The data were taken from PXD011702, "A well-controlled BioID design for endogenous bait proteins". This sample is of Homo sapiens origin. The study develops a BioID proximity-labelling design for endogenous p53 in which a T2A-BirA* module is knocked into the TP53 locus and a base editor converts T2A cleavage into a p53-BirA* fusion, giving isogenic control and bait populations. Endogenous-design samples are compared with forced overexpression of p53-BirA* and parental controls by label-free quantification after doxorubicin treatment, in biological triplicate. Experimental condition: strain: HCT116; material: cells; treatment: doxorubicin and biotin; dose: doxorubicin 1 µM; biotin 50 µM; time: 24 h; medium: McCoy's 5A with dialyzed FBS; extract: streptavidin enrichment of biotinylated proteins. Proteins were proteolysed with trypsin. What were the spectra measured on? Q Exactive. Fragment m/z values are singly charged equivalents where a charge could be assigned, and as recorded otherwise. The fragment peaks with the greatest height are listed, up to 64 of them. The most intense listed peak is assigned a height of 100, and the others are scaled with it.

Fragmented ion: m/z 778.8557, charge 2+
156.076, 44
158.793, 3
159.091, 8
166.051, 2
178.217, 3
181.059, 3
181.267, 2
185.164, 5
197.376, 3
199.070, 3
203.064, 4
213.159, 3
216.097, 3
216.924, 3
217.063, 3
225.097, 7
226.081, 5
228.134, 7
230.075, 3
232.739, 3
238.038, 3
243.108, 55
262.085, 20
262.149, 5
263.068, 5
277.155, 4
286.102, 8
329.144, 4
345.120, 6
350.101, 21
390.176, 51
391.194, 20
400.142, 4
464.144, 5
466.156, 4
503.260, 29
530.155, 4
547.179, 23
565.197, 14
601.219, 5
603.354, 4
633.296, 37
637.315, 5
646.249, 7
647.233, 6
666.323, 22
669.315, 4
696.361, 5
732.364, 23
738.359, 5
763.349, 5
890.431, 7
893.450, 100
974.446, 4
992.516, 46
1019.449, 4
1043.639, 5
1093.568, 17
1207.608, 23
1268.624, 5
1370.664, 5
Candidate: SDM(ox)NTVLNYIFSH [almost certain]
Modified residues: oxidation on M3
Formula: C68H101N17O23S
Calculated monoisotopic mass: 1555.6977 Da
Precursor mass error: -0.5 ppm
Intensity explained: 73%
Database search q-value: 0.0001
From protein: Acetyl-CoA carboxylase 1 (ACACA, Q13085)
Residues: 1019-1031
Observed mass: 1555.697 Da
Peptide ends: one end was not made by the enzyme
Order not shown by the fragments: S1-D2, L7-N8
Peaks accounted for:
  893.450 y7
  243.108 y2
  390.176 y3
  992.516 y8
  156.076 y1
  503.260 y4
  547.179 b5-H2O
  1207.608 y10
  666.323 y5
  350.101 b3
  391.194 internal LNY
  262.085 internal M(ox)N
  1093.568 y9
  286.102 b3-CH4SO
  646.249 b6-H2O
  228.134 internal LN
  225.097 y2-H2O
  647.233 b6-NH3
  185.164 internal VL-CO
  263.068 internal DM(ox)
  464.144 b4
  669.315 y11-NH3++
  277.155 internal YI
  203.064 b2
  400.142 b4-CH4SO
  216.097 internal NT
  213.159 internal VL